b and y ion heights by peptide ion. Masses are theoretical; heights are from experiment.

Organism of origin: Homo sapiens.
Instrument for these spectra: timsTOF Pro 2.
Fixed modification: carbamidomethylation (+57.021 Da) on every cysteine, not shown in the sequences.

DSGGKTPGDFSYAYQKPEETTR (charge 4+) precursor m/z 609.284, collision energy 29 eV
732.352,100 y(6)
944.939,92 y(16)^2
693.338,87 y(11)^2
606.762,84 b(12)^2
525.230,72 b(11)^2
736.854,53 y(12)^2
995.463,52 y(17)^2
815.353,51 b(9)
1049.453,49 b(11)
611.807,47 y(10)^2
700.326,46 b(8)
430.727,45 y(7)^2
860.447,37 y(7)
576.288,35 y(9)^2
988.506,34 y(8)
896.413,24 y(15)^2
635.299,20 y(5)
962.421,11 b(10)
445.204,9 b(5)

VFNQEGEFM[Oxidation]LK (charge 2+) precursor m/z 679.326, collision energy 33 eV
997.466,100 y(8)
869.407,96 y(7)
1111.509,94 y(9)
247.144,81 b(2)
740.365,72 y(6)
407.232,66 y(3)
489.246,66 b(4)
618.288,61 b(5)
554.301,50 y(4)
804.352,39 b(7)

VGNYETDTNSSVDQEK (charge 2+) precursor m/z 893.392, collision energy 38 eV
434.203,100 b(4)
276.155,86 y(2)
1122.491,84 y(10)
1382.571,78 b(13)
779.321,73 b(7)
519.241,71 y(4)
1007.464,66 y(9)
1223.539,63 y(11)
705.341,56 y(6)
792.373,56 y(7)
618.309,53 y(5)
563.246,51 b(5)
906.416,49 y(8)
994.411,34 b(9)
880.368,30 b(8)
664.294,15 b(6)
1081.443,15 b(10)
1352.581,15 y(12)

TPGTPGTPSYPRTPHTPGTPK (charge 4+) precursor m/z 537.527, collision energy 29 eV
357.177,100 b(4)
256.129,85 b(3)
244.166,77 y(2)
511.251,61 b(6)
594.828,59 y(11)^2
768.402,58 y(14)^2
818.926,50 y(15)^2
499.287,49 y(5)
600.335,45 y(6)
796.384,43 b(9)
959.447,38 b(10)
612.299,36 b(7)
402.235,34 y(4)
847.436,33 y(16)^2
719.875,32 y(13)^2
676.359,28 y(12)^2
834.447,18 y(8)
774.384,10 b(15)^2

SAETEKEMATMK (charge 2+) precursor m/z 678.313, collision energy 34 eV
278.153,100 y(2)
710.321,92 y(6)
379.201,89 y(3)
977.424,88 b(9)
518.209,76 b(5)
581.279,67 y(5)
389.167,57 b(4)
1068.506,57 y(9)
775.347,52 b(7)
1197.549,51 y(10)
906.387,47 b(8)
838.416,46 y(7)
1078.472,24 b(10)
967.459,22 y(8)
1209.513,12 b(11)
1268.586,12 y(11)

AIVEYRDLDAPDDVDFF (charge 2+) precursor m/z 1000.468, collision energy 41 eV
854.357,100 y(7)
847.431,85 b(7)
576.303,70 b(5)
413.239,58 b(4)
1687.781,58 b(15)
1146.579,51 b(10)
1075.542,48 b(9)
925.394,44 y(8)
313.155,39 y(2)
428.182,34 y(3)
732.404,32 b(6)
1572.754,28 b(14)
1268.532,25 y(11)
960.515,12 b(8)

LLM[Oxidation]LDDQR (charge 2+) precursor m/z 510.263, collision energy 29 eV
906.435,100 y(7)
646.315,99 y(5)
303.178,88 y(2)
418.204,78 y(3)
533.231,71 y(4)
793.351,62 y(6)
374.211,42 b(3)
227.175,42 b(2)
602.322,34 b(5)
717.349,15 b(6)

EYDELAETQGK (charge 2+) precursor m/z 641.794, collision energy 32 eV
633.320,100 y(6)
562.283,88 y(5)
746.404,70 y(7)
990.474,46 y(9)
875.447,35 y(8)
433.241,33 y(4)
537.183,33 b(4)
721.304,21 b(6)
293.113,21 b(2)
1153.537,20 y(10)
408.140,19 b(3)
332.193,18 y(3)
650.267,17 b(5)
1079.453,14 b(9)
850.346,3 b(7)

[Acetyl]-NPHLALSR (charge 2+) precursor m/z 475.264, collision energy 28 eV
446.272,100 y(4)
559.356,77 y(5)
375.235,20 y(3)
504.257,18 b(4)
262.151,18 y(2)
391.172,14 b(3)
575.294,7 b(5)

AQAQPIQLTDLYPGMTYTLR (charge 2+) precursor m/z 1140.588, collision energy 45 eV
938.476,100 y(8)
1101.540,88 y(9)
271.140,87 b(3)
552.314,78 y(4)
609.336,74 b(6)
399.199,62 b(4)
1342.700,61 b(12)
951.526,60 b(9)
1179.637,60 b(11)
737.394,52 b(7)
1430.698,51 y(12)
841.424,40 y(7)
653.362,35 y(5)
1329.651,32 y(11)
389.251,30 y(3)
850.478,26 b(8)
1543.782,26 y(13)

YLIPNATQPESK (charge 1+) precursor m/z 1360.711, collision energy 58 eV
1127.573,100 b(10)
588.299,85 y(5)
773.419,72 b(7)
971.479,68 y(9)
689.346,66 y(6)
760.384,59 y(7)
460.240,55 y(4)
672.372,52 b(6)
901.478,41 b(8)
1214.605,28 b(11)
601.334,11 b(5)
1084.563,10 y(10)

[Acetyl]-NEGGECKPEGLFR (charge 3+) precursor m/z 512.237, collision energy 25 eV
621.336,100 y(5)
322.187,78 y(2)
550.719,77 b(10)^2
457.687,66 b(8)^2
359.698,65 y(6)^2
718.388,63 y(6)
680.796,47 b(12)^2
607.261,39 b(11)^2
343.125,33 b(3)
817.315,29 b(7)
435.271,26 y(3)
409.161,23 b(7)^2
689.220,10 b(6)